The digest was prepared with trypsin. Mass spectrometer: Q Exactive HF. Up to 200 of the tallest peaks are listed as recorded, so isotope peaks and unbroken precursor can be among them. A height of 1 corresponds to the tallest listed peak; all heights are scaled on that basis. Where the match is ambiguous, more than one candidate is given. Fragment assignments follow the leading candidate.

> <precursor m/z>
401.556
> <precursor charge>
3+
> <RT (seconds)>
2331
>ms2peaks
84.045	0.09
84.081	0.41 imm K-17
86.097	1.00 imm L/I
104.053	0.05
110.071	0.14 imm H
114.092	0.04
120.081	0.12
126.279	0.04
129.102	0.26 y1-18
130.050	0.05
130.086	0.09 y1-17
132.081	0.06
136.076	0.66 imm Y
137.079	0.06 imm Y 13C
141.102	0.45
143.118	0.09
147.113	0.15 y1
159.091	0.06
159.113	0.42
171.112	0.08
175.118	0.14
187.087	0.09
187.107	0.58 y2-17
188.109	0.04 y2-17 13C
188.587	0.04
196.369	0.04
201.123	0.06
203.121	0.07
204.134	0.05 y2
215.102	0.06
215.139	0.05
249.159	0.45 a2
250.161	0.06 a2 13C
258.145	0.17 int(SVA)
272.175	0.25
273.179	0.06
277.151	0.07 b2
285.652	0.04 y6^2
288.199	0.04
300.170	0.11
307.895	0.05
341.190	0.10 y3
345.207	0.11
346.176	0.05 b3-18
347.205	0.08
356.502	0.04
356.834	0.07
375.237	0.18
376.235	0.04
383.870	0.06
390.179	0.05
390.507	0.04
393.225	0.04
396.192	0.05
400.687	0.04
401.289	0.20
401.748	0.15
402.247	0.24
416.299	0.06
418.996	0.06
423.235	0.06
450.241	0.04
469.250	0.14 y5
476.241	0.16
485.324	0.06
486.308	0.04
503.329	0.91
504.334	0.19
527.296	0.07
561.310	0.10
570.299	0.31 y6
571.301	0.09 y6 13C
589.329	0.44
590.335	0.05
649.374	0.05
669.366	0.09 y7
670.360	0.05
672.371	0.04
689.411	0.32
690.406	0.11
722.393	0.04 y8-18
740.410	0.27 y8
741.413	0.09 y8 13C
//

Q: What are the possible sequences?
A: {"YISVAVTGAHGK": "confident"}

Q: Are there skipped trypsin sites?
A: Missed cleavages: none.

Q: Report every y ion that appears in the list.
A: y1, y2, y3, y5, y6, y7 and y8.

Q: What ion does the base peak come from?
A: Peak m/z 86.097 -> imm L/I: the immonium ion of leucine or isoleucine.